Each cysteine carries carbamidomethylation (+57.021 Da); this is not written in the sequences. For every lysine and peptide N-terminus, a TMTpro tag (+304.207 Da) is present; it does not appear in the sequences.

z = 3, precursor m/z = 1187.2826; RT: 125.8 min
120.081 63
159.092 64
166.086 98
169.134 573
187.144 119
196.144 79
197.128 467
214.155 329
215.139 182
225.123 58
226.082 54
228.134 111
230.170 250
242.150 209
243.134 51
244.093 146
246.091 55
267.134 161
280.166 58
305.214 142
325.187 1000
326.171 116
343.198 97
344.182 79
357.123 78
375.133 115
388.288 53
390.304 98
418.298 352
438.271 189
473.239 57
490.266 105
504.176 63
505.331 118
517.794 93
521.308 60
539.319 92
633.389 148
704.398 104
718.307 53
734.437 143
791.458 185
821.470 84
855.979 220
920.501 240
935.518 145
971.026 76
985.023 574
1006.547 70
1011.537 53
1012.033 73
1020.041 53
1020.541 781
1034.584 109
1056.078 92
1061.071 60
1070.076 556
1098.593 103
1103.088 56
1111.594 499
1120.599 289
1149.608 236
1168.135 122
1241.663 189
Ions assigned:
F immonium: 120.081
y1: 166.086
int(PV-CO): 169.134
int(TI-CO): 187.144
int(PV): 197.128
int(QL-CO): 214.155
int(TI): 215.139
int(IE-H2O): 225.123
int(NE-H2O): 226.082
int(VQ): 228.134
int(QL): 242.150
int(IE): 243.134
int(NE): 244.093
int(MN): 246.091
y2: 267.134
whole tag: 305.214
int(PVQ): 325.187
int(EPV): 326.171
int(QLT): 343.198
int(TIE): 344.182
int(EMN-H2O): 357.123
int(EMN): 375.133
a1: 390.304
b1: 418.298
int(PVQL): 438.271
y4-H2O: 490.266
int(EMNE): 504.176
b2: 505.331
int(PVQLT): 539.319
b3: 633.389
y6: 704.398
b4: 734.437
b9 2+: 791.458
b5: 821.470
b10 2+: 855.979
b11 2+: 920.501
b6: 935.518
b12 2+: 985.023
b13-H2O 2+: 1011.537
b13-NH3 2+: 1012.033
b13 2+: 1020.541
b7: 1034.584
b14-H2O 2+: 1061.071
b14 2+: 1070.076
b15-H2O 2+: 1111.594
b15 2+: 1120.599
b8: 1149.608
b16-H2O 2+: 1168.135
b17 2+: 1241.663
Proposed peptides:
- LSQTSNVDKEEEAVTIEMNEPVQLTF, almost certain, 99%
Elemental formula: C142[13C]14H253N33[15N]4O54S
Intensity explained: 89%
Cleavages seen: 19 of 25
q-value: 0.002
Organism: Homo sapiens

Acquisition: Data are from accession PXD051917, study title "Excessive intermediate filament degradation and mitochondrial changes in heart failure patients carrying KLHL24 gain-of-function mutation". This sample is of Homo sapiens origin. The proteins were cleaved with trypsin. Precursors were fragmented using HCD; instrument: Orbitrap Exploris 480.